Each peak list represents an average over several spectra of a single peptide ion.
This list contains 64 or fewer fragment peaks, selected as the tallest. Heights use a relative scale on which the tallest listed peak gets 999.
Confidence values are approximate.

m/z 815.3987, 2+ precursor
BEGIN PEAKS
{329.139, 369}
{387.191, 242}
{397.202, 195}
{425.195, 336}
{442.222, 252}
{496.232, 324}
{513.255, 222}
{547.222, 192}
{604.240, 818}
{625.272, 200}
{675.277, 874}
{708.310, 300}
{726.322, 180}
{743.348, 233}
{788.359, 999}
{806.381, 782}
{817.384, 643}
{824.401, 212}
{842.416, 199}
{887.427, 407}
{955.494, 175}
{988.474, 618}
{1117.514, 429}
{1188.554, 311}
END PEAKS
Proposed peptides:
* QAELAETVLAGC(+57.02)PDR, almost certain
Mods: carbamidomethylation on C12
Molecular formula: C67H112N20O25S
Calculated mass: 1628.7828 Da
Bond coverage: 10 of 14
Peak assignments: 788.359 is y7 | 675.277 is y6 | 604.240 is y5 | 806.381 is precursor-H2O^2+ | 988.474 is y9 | 1117.514 is y10 | 887.427 is y8 | 329.139 is b3 | 425.195 is b4-NH3 | 496.232 is b5-NH3 | 1188.554 is y11 | 442.222 is b4 | 387.191 is y3 | 743.348 is b7 | 513.255 is b5 | 824.401 is b8-H2O | 625.272 is b6-NH3 | 842.416 is b8 | 547.222 is y4 | 726.322 is b7-NH3 | 955.494 is b9

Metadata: The analysed material came from Zea mays. MS/MS fragmentation: CID.